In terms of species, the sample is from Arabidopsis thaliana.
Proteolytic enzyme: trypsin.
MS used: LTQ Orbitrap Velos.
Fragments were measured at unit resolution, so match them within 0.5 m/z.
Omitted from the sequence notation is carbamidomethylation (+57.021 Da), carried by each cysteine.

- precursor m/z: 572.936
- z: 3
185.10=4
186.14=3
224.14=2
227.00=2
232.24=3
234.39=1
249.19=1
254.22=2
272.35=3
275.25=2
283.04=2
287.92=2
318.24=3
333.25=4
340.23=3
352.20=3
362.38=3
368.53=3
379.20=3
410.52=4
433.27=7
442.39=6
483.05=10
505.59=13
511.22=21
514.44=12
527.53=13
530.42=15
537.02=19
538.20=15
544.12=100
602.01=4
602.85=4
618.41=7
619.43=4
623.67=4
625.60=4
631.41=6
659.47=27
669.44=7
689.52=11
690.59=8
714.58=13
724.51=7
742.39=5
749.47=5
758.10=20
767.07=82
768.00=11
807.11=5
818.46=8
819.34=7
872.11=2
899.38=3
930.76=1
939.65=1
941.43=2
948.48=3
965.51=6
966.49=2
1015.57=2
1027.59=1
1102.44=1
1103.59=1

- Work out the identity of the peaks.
  275.25 y2; 433.27 y4; 618.41 y6; 689.52 y7; 818.46 y8; 965.51 y9; 659.47 y12^2; 767.07 y14^2; 544.12 y15^3; 185.10 b2; 514.44 b5; 899.38 b8; 948.48 y9-NH3; 714.58 y13-H2O^2; 758.10 y14-H2O^2; 483.05 y9^2 or y13^3; 966.49 y9 iso1

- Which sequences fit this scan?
  SPSQNTHFEANAASQK, almost certain

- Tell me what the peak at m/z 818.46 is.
  Assignment for m/z 818.46: y8, i.e. the last 8 residues (EANAASQK), charge 1+.

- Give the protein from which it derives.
  DEAD-box ATP-dependent RNA helicase 40 (RH40, Q9SQV1), residues 248 to 263; number of other genes with the same peptide: 1.